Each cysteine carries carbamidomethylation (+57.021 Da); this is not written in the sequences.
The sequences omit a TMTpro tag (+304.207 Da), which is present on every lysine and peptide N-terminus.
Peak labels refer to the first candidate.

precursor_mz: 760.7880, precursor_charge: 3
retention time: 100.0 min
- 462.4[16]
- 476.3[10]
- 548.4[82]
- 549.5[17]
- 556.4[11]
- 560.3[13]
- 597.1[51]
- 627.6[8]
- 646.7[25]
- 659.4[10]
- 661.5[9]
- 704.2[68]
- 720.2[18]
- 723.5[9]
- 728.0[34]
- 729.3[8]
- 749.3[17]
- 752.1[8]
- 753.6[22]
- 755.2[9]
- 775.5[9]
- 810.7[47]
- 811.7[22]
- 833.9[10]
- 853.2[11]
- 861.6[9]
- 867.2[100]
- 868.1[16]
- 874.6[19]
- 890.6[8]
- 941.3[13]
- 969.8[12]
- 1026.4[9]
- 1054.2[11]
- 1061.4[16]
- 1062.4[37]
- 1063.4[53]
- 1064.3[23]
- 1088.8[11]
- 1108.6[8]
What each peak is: 548.4 y(2) +PK | 661.5 y(3) +L | 775.5 y(4) +N | 874.6 y(5) +V | 1088.8 y(7) +VD | 462.4 b(3)++ +KGE | 597.1 b(6)++ +GPD | 646.7 b(7)++ +V | 704.2 b(8)++ +D | 753.6 b(9)++ +V | 810.7 b(10)++ +N | 867.2 b(11)++ +L | 755.2 parent-H2O+++ | 549.5 y(2) M+1
Putative IDs:
* KGEGPDVDVNLPK, 0.99
Modified residues: only the fixed ones
Backbone bonds with an ion: 7 of 12
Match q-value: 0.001
Protein: Neuroblast differentiation-associated protein AHNAK (AHNAK, Q09666)
Taxon: Homo sapiens
Specificity: one end was not made by the enzyme

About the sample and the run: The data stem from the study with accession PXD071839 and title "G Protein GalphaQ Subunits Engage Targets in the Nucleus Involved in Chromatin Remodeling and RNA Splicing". Material from Homo sapiens was analysed. The sample: strain: HEK293A; material: cells; extract: streptavidin pulldown of biotinylated proteins; multiplexed conditions: Galphaq(Q209L)-TurboID, Galphaq(wild type)-TurboID, TurboID-CaaX control. The peptides result from digestion with trypsin. The measurements used Orbitrap Fusion as the mass spectrometer and CID for fragmentation. Expect fragment mass errors of up to 0.5 m/z.